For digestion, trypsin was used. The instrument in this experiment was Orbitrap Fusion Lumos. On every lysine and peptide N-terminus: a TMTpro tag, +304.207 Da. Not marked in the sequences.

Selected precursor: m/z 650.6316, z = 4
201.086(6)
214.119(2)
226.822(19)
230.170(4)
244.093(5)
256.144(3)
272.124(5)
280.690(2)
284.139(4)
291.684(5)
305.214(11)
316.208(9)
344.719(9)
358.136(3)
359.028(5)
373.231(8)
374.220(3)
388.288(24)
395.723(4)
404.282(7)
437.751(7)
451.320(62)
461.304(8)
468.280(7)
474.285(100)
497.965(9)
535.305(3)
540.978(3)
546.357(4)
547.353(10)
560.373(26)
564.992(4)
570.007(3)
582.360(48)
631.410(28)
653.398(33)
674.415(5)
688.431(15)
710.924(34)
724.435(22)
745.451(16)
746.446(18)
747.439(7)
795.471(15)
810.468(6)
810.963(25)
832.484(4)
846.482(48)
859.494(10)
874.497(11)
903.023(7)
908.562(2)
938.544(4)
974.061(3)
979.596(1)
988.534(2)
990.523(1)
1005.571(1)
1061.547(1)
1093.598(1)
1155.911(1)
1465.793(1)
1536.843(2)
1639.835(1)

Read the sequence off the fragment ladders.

The precursor ion (m/z 650.6316, charge 4+) has a neutral mass of 2598.497 Da.

The y ladder begins at 19.018 (water plus a proton) and is read from the C-terminus:
y1 451.320: +432.302 = K(+304.21)
y2 582.360: +131.040 = M
y3 653.398: +71.038 = A
y4 724.435: +71.037 = A
y5 795.471: +71.036 = A
y6 908.562: +113.091 = L/I
y7 979.596: +71.034 = A
End of the y ladder to MH+: 1619.91 = a gap (residues unknown)

With a proton (1.007) as the starting point, the b ladder from the N-terminus reads:
b1 404.282: +403.275 = V with the terminal +304.21
b2 461.304: +57.022 = G
b3 560.373: +99.069 = V
b4 631.410: +71.037 = A
b5 688.431: +57.021 = G
b6 745.451: +57.020 = G
b7 874.497: +129.046 = E
b8 988.534: +114.037 = N

Across the two ladders, b 988.534 to the complement of y 979.596: 632.38 = a gap (residues unknown)

Putting the steps together: VGVAGGEN[632.38]ALAAAMK. This is not a full sequence. L is written for L/I.

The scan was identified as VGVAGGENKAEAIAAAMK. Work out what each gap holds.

K(+304.21)AE weighs 632.382, for the gap of 632.38.
Whole peptide: calculated 2598.498 Da, measured 2598.497.

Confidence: very high, 99%
Interpreted peaks:
451.32 y1
582.36 y2
291.68 y2++
653.40 y3
724.44 y4
795.47 y5
908.56 y6
979.60 y7
404.28 b1
461.30 b2
560.37 b3
631.41 b4
688.43 b5
745.45 b6
874.50 b7
988.53 b8
710.92 b9++
746.45 b10++
810.96 b11++
846.48 b12++
903.02 b13++
938.54 b14++
974.06 b15++
201.09 internal AE
214.12 internal AAA
244.09 internal EN
272.12 internal AEA
358.14 internal GGEN
547.35 internal NK
305.21 whole tag
Another precursor seems to contribute: QLQANPWVEMK, charge 3, m/z 651.37; its peaks: b2 546.36, b3 674.42, y4 810.47, b5 859.49, y6 1093.60